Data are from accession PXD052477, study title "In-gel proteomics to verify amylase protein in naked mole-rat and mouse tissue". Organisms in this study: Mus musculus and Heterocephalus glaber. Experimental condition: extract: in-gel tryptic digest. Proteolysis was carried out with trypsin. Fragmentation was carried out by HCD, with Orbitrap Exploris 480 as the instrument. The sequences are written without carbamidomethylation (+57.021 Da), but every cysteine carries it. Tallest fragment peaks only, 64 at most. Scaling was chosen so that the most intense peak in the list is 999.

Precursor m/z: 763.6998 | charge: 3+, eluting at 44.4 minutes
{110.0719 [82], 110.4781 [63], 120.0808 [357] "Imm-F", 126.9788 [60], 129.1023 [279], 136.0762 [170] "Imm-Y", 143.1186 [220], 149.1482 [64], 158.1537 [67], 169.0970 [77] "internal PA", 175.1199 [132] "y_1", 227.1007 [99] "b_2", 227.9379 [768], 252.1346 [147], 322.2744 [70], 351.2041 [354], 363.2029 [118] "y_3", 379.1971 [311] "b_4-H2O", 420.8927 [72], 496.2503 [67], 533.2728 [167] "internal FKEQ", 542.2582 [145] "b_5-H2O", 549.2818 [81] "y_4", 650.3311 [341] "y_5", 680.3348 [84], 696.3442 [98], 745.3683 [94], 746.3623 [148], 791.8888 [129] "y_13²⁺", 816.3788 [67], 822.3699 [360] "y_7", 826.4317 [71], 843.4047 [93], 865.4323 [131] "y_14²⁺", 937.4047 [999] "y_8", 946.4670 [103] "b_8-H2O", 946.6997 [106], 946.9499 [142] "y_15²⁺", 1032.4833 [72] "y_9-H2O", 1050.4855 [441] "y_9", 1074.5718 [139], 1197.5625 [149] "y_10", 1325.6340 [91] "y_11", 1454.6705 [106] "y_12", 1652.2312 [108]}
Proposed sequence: EPAVYFKEQFLDGDTWTSR (99%)
PTMs: none
Calculated mass: 2288.0750 Da
Bonds covered: 14 of 18
Source protein: Calreticulin (CALR, A0A0N8ESM3)
Residues: 18-36
Species: Heterocephalus glaber
Measured neutral mass: 2288.078 Da
Specificity: one end was not made by the enzyme